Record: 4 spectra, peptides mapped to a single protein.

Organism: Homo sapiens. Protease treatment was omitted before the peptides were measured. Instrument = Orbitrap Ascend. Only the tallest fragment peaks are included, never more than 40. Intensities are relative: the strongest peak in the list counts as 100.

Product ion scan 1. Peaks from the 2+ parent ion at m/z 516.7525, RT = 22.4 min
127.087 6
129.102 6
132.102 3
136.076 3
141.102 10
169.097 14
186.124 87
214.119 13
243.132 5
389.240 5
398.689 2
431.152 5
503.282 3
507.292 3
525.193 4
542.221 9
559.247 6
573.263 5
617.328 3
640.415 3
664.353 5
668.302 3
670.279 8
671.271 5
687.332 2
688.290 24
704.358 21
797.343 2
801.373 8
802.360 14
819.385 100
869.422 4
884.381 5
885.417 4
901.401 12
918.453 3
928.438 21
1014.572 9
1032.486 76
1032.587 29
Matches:
- NVDSNNKEL - 0.99
Peaks accounted for: 132.102: y1; 186.124: a2; 214.119: b2; 243.132: y2-H2O; 389.240: y3; 431.152: DSNN internal; 503.282: y4; 617.328: y5; 687.332: y6-NH3; 704.358: y6; 801.373: y7-H2O; 802.360: y7-NH3; 819.385: y7; 884.381: b8-NH3; 901.401: b8; 918.453: y8

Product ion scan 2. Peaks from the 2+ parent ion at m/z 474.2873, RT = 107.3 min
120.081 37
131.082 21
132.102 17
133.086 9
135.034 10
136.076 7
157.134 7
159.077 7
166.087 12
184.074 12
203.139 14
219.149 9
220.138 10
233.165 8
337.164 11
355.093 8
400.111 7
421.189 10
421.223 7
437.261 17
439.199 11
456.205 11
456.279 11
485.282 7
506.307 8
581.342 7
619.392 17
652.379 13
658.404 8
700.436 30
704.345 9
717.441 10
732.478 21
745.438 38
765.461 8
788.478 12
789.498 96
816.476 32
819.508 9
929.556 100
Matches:
- SAGLRLFAL - 0.99
Peaks accounted for: 120.081: imm(F); 131.082: a2; 132.102: y1; 159.077: b2; 203.139: y2; 485.282: b5; 581.342: b6-NH3; 619.392: y5; 717.441: a7; 732.478: y6; 745.438: b7; 788.478: a8; 789.498: y7; 816.476: b8

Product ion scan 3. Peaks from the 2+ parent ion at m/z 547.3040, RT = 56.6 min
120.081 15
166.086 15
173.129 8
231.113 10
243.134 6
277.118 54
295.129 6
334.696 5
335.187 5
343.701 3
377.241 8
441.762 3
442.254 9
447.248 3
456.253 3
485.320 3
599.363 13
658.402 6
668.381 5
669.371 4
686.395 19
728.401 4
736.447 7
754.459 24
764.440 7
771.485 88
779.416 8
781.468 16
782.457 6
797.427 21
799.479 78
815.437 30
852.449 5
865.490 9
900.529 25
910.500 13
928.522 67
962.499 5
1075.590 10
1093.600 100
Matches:
- RKSLNSIEF - 0.99
Peaks accounted for: 120.081: imm(F); 166.086: y1; 243.134: IE internal; 277.118: y2-H2O; 295.129: y2; 334.696: b6-H2O++; 335.187: b6-NH3++; 343.701: b6++; 456.253: b8-NH3++; 485.320: b4; 599.363: b5; 658.402: a6; 668.381: b6-H2O; 669.371: b6-NH3; 686.395: b6; 771.485: a7; 781.468: b7-H2O; 782.457: b7-NH3; 799.479: b7; 900.529: a8; 928.522: b8; 1093.600: parent

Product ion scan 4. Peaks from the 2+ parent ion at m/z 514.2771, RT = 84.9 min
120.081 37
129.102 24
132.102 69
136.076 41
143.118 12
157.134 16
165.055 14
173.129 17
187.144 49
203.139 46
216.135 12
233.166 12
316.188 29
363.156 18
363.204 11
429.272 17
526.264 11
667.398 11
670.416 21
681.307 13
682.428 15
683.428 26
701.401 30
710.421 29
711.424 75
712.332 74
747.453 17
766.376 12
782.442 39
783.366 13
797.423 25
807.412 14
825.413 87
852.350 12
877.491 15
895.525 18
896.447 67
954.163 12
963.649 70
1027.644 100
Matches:
- SKFYGELAL - 0.99
Peaks accounted for: 120.081: imm(F); 132.102: y1; 136.076: imm(Y); 203.139: y2; 216.135: b2; 363.204: b3; 526.264: b4; 712.332: b6; 797.423: a7; 807.412: b7-H2O; 825.413: b7; 896.447: b8

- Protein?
  DNA-dependent protein kinase catalytic subunit (PRKDC, P78527).